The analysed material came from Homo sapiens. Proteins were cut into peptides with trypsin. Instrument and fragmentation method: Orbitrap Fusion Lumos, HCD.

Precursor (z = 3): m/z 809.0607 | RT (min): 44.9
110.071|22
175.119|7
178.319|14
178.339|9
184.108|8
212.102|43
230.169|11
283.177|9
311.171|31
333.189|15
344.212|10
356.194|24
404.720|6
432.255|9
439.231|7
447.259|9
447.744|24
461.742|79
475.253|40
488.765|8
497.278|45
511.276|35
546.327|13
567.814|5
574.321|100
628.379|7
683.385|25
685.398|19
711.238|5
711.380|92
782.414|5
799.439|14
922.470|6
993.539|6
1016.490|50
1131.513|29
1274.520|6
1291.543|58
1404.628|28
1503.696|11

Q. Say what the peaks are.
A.
  175.119 y1
  333.189 y3
  432.255 y4
  628.379 y6
  685.398 y7
  799.439 y8
  1016.490 y10
  1131.513 y11
  1291.543 y12
  1404.628 y13
  1503.696 y14
  344.212 b1
  475.253 b2
  574.321 b3
  711.380 b4
  356.194 b4^2
  404.720 b5^2
  922.470 b6
  461.742 b6^2
  511.276 b7^2
  567.814 b8^2
  782.414 y8-NH3
  1274.520 y12-NH3
  447.259 a2
  546.327 a3
  683.385 a4
  184.108 internal-PN-CO
  212.102 internal-PN
  311.171 internal-PNV
  110.071 immonium H
  230.169 cleaved tag

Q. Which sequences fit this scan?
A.
1. (+229.16)-NMVHPNVIC(+57.02)DGC(+57.02)NGPVVGTR | almost certain, 99%

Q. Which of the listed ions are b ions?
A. b1, b2, b3, b4, b5, b6, b7 and b8.

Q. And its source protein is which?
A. Sequestosome-1 (SQSTM1, Q13501), residues 120 to 139.